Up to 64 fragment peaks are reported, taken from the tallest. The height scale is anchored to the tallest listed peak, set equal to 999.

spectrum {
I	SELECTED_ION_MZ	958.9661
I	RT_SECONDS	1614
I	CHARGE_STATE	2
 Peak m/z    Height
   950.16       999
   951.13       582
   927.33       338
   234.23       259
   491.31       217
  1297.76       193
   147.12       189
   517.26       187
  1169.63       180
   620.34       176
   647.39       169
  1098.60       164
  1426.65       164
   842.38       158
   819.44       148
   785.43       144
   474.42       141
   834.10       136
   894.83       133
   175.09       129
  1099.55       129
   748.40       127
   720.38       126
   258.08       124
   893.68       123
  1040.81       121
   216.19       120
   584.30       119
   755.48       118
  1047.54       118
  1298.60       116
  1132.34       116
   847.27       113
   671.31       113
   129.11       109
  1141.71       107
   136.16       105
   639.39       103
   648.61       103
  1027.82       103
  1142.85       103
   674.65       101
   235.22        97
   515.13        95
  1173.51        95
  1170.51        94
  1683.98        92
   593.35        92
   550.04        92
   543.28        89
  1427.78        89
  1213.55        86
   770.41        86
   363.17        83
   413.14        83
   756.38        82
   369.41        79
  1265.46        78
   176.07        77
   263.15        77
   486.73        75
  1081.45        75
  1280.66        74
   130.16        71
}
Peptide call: EQERLEAELAQEQESK
Estimated probability: 99%
Elemental formula: C78H129N23O33 | Error: +2.8 ppm | Intensity explained: 46% | Bonds covered: 10 of 15 | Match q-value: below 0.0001 | Protein: Serine/threonine-protein kinase MRCK gamma (CDC42BPG, Q6DT37) | Location: 648-663
Matched peaks: 129.11 (y1-H2O), 147.12 (y1), 216.19 (y2-H2O), 234.23 (y2), 258.08 (b2), 363.17 (y3), 491.31 (y4), 543.28 (b4), 550.04 (b9²⁺), 620.34 (y5), 639.39 (b5-NH3), 748.40 (y6), 785.43 (b6), 819.44 (y7), 950.16 (p-H2O²⁺), 1081.45 (b9-NH3), 1098.60 (b9), 1099.55 (b9+i), 1169.63 (b10), 1170.51 (b10+i), 1280.66 (b11-NH3), 1297.76 (b11), 1298.60 (b11+i), 1426.65 (b12), 1427.78 (b12+i)

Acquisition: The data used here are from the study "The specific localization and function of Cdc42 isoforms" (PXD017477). This sample is of Homo sapiens origin. The sample: strain: HEK; material: cell lysate; extract: GFP-Trap immunoprecipitation, on-bead trypsin/LysC digest; time: 2 days after transfection. The protease used was trypsin. For these measurements the instrument was Orbitrap Fusion and fragmentation was done by HCD. Fragment tolerance: 0.5 m/z.